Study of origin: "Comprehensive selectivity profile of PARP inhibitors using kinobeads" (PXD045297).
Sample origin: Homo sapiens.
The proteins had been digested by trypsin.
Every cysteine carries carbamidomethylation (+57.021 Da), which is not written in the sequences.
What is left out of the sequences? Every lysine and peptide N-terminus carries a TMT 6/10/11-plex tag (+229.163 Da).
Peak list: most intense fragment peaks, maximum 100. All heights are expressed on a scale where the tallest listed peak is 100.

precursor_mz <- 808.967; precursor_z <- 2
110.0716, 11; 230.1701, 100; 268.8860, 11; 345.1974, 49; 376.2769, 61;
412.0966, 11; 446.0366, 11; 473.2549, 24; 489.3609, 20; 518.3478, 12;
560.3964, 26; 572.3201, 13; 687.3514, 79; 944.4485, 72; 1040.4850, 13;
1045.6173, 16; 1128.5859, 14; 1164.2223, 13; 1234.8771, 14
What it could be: {"DQVDQEIALK": "almost certain"}
Modified residues: only the fixed ones; Formula: C65[13C]8H123N15[15N]2O23; Calculated mass: 1615.9187 Da; Bond coverage: 8 of 9; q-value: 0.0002; Protein: Focal adhesion kinase 1 (PTK2, Q05397); Protein positions: 161-170; Peptide ends: one end was not made by the enzyme; Order taken from the database: Q5-E6
Annotation: cleaved tag 230.1701; b1 345.1974; y1 376.2769; b2 473.2549; y2 489.3609; y3 560.3964; b3 572.3201; b4 687.3514; b6 944.4485; y7 1045.6173; b8 1128.5859